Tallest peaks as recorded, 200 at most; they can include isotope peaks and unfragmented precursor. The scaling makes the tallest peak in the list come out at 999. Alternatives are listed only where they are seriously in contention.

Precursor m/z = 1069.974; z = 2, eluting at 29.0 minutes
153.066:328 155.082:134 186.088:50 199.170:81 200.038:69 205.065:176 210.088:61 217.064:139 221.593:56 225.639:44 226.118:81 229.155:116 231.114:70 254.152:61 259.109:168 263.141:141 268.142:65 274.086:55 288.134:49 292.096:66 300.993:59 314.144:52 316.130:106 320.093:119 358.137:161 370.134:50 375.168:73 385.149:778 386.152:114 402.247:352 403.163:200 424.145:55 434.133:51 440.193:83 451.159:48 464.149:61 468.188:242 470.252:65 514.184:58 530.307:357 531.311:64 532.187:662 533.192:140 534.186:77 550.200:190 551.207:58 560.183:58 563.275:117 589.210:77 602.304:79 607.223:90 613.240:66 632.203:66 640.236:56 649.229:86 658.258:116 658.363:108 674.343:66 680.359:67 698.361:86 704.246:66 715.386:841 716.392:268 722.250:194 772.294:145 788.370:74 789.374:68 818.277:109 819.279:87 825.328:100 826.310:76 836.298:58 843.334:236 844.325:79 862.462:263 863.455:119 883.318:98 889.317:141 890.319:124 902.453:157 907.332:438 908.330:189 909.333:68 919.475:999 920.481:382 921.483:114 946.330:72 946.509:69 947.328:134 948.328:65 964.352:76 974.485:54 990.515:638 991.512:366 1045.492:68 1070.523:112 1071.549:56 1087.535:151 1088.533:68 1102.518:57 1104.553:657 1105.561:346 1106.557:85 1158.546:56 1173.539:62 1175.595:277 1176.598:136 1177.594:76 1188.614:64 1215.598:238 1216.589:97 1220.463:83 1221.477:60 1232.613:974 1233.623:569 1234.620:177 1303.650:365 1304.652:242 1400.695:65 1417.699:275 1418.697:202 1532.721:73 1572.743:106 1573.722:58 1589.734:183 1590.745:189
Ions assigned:
| m/z | ion |
|---|---|
| 402.247 | y3 +RNL |
| 530.307 | y4 +Q |
| 658.363 | y5 +Q |
| 715.386 | y6 +G |
| 862.462 | y7 +F |
| 919.475 | y8 +G |
| 990.515 | y9 +A |
| 1104.553 | y10 +N |
| 1175.595 | y11 +A |
| 1232.613 | y12 +G |
| 1303.650 | y13 +A |
| 1417.699 | y14 +N |
| 1532.721 | y15 +D |
| 1589.734 | y16 +G |
| 259.109 | b2 +[Gln->pyro-Glu]-QF |
| 316.130 | b3 +G |
| 403.163 | b4 +S |
| 550.200 | b5 +M[Oxidation] |
| 607.223 | b6 +G |
| 722.250 | b7 +D |
| 836.298 | b8 +N |
| 907.332 | b9 +A |
| 964.352 | b10 +G |
| 1220.463 | b13 +ANA |
| 698.361 | y6-17 |
| 902.453 | y8-17 |
| 1087.535 | y10-17 |
| 1158.546 | y11-17 |
| 1215.598 | y12-17 |
| 1400.695 | y14-17 |
| 1572.743 | y16-17 |
| 385.149 | b4-18 |
| 532.187 | b5-18 |
| 589.210 | b6-18 |
| 704.246 | b7-18 |
| 772.294 | b8-64 |
| 818.277 | b8-18 |
| 843.334 | b9-64 |
| 889.317 | b9-18 |
| 946.330 | b10-18 |
| 947.328 | b10-17 |
| 231.114 | a2 |
| 288.134 | a3 |
| 375.168 | a4 |
| 186.088 | internal NA |
| 205.065 | internal M[Oxidation]G |
| 274.086 | internal GSM[Oxidation]-18 |
| 292.096 | internal GSM[Oxidation] |
| 320.093 | internal M[Oxidation]GD |
| 358.137 | internal GDNA |
| 434.133 | internal M[Oxidation]GDN |
| 470.252 | internal GQQR |
| 386.152 | b4-18 isotope |
| 531.311 | y4 isotope |
| 533.192 | b5-18 isotope |
| 551.207 | b5 isotope |
| 716.392 | y6 isotope |
| 819.279 | b8-18 isotope |
| 890.319 | b9-18 isotope |
| 908.330 | b9 isotope |
| 909.333 | b9 2nd isotope |
| 920.481 | y8 isotope |
| 921.483 | y8 2nd isotope |
| 948.328 | b10-17 isotope |
| 991.512 | y9 isotope |
| 1088.533 | y10-17 isotope |
| 1105.561 | y10 isotope |
| 1106.557 | y10 2nd isotope |
| 1176.598 | y11 isotope |
| 1177.594 | y11 2nd isotope |
| 1233.623 | y12 isotope |
| 1234.620 | y12 2nd isotope |
| 1304.652 | y13 isotope |
| 1418.697 | y14 isotope |
| 1590.745 | y16 isotope |
ID: [Gln->pyro-Glu]-QFGSM[Oxidation]GDNAGANAGFGQQRNL (prob. 99%)
Modified residues: cyclisation to pyroglutamate on the N-terminus and oxidation on M5
Formula: C88H131N29O32S
Calculated mass: 2137.9236 Da
Matched intensity: 79%
Bond coverage: 17 of 20
Measured neutral mass: 2137.933 Da
Order not fixed by the main ion series: Q1-F2, R19-L21

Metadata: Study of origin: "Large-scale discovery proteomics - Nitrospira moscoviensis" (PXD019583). The origin of the sample is Nitrospira moscoviensis. Sample conditions: strain: M-1; genome: NZ_CP011801.1; material: cells; medium: NOB mineral salts medium with nitrite; setting: membrane bioreactor, steady state; extract: membrane protein fraction (DDM solubilised). Digestion: chymotrypsin. MS/MS acquired on Q Exactive.